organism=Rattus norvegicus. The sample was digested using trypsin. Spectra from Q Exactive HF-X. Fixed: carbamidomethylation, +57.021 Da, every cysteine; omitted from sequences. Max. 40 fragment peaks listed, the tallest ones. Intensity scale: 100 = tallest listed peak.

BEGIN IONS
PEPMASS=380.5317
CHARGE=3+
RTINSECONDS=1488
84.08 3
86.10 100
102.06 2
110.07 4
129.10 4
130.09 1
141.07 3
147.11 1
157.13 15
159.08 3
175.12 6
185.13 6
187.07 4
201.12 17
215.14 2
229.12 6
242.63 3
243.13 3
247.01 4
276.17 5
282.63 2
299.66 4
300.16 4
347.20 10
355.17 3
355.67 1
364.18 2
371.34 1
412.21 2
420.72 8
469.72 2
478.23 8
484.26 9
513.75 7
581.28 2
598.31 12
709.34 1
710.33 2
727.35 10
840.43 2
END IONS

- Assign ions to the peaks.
  175.12 = y1+ +R, 276.17 = y2+ +T, 347.20 = y3+ +A, 484.26 = y4+ +H, 242.63 = y4++, 598.31 = y5+ +N, 299.66 = y5++, 727.35 = y6+ +E, 364.18 = y6++, 840.43 = y7+ +L, 420.72 = y7++, 478.23 = y8++ +D, 513.75 = y9++ +A, 185.13 = b2+ +IA, 300.16 = b3+ +D, 581.28 = y5-NH3+, 709.34 = y6-H2O+, 710.33 = y6-NH3+, 355.17 = y6-H2O++, 355.67 = y6-NH3++, 412.21 = y7-NH3++, 469.72 = y8-NH3++, 157.13 = a2+, 159.08 = internal-AD-CO, 187.07 = internal-AD, 201.12 = internal-DL-CO, 215.14 = internal-LE-CO, 229.12 = internal-DL, 243.13 = internal-LE, 86.10 = imm(L/I), 102.06 = imm(E), 110.07 = imm(H)

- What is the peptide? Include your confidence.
  IADLENHATR (confident, 99%)

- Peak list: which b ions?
  b2 and b3.